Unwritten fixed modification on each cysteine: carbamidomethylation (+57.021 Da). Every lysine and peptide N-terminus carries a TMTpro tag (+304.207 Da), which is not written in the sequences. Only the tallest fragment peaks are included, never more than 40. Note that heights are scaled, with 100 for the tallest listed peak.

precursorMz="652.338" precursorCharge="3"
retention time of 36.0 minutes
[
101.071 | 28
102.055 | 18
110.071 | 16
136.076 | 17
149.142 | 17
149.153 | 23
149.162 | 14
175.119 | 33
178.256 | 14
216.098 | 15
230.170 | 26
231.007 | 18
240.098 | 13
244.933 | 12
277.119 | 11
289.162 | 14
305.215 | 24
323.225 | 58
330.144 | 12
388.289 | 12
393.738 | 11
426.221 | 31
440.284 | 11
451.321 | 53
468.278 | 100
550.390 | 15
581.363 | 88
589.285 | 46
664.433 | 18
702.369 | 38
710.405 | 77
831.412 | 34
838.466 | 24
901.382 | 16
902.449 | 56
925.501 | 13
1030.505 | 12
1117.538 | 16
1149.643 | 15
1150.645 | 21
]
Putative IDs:
  YIEQSQAEIYHNR (near certain, 99%)
Molecular formula: C80[13C]7H132N22[15N]2O27
Backbone bonds with an ion: 12 of 12
Source protein: Complex I assembly factor TIMMDC1, mitochondrial (Timmdc1, Q8BUY5)
Location: 104-116
Organism: Mus musculus
Precursor neutral mass: 1953.992 Da
Order taken from the database: none
Fragment matches: {"101.07": "immonium Q", "102.06": "immonium E", "110.07": "immonium H", "136.08": "immonium Y", "175.12": "y1+", "216.10": "internal QS", "289.16": "y2+", "305.22": "cleaved tag", "426.22": "y3+", "440.28": "a1+", "468.28": "b1+", "581.36": "b2+", "589.29": "y4+", "702.37": "y5+", "710.41": "b3+", "831.41": "y6+", "838.47": "b4+", "902.45": "y7+", "925.50": "b5+", "1030.51": "y8+", "1117.54": "y9+"}

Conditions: The sample comes from Mus musculus. The study asks how mutant CHCHD10 drives metabolic rewiring and the mitochondrial integrated stress response in the heart before bioenergetic failure. Heart tissue from CHCHD10 knock-in mutant mice and wild-type controls was profiled by proteomics. Recorded for this sample: material: heart. The digestion used trypsin. These are HCD spectra acquired on Orbitrap Fusion Lumos.